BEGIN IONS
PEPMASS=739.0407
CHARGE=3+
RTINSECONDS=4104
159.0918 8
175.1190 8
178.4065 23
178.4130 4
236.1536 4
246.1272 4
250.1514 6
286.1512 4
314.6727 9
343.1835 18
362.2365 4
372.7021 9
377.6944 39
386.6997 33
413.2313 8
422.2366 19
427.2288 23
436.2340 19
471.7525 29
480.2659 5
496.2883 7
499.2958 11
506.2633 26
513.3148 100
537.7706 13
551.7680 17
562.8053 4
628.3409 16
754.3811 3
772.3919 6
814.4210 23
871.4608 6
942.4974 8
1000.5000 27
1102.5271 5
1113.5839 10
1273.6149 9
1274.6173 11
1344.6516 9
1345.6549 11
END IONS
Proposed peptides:
#1 (tmtpro)-GHEGSVAC(cam)LWWDPIQR (0.99)
PTMs: a TMTpro tag on the N-terminus and carbamidomethylation on C8; Cleavages seen: 12 of 15; From protein: WD repeat and FYVE domain-containing protein 1 (WDFY1, Q8IWB7); Residues: 197-212; Protein's organism: Homo sapiens; Observed mass: 2214.100 Da; Order not shown by the fragments: W11-D12, P13-Q15
Identified fragments: 175.1190 is y1, 513.3148 is y4, 814.4210 is y6, 1000.5000 is y7, 1113.5839 is y8, 1273.6149 is y9, 1344.6516 is y10, 362.2365 is b1, 499.2958 is b2, 250.1514 is b2++, 628.3409 is b3, 314.6727 is b3++, 343.1835 is b4++, 772.3919 is b5, 386.6997 is b5++, 871.4608 is b6, 436.2340 is b6++, 942.4974 is b7, 471.7525 is b7++, 1102.5271 is b8, 551.7680 is b8++, 286.1512 is y2-NH3, 496.2883 is y4-NH3, 754.3811 is b5-H2O, 377.6944 is b5-H2O++, 427.2288 is b6-H2O++, 159.0918 is Imm-W, 1274.6173 is y9 iso1, 1345.6549 is y10 iso1

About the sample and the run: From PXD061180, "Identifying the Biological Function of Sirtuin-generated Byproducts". Taxon: Homo sapiens. Sample details: strain: HCT116; material: cell lysate; extract: soluble fraction after 48-58 °C heat gradient; multiplexed treatments: water control, O-acetyl-ADP-ribose, ADP-ribose, nicotinamide, NAD, AMP (1 mM each). The digestion used trypsin. Acquisition: HCD on Orbitrap Fusion Lumos.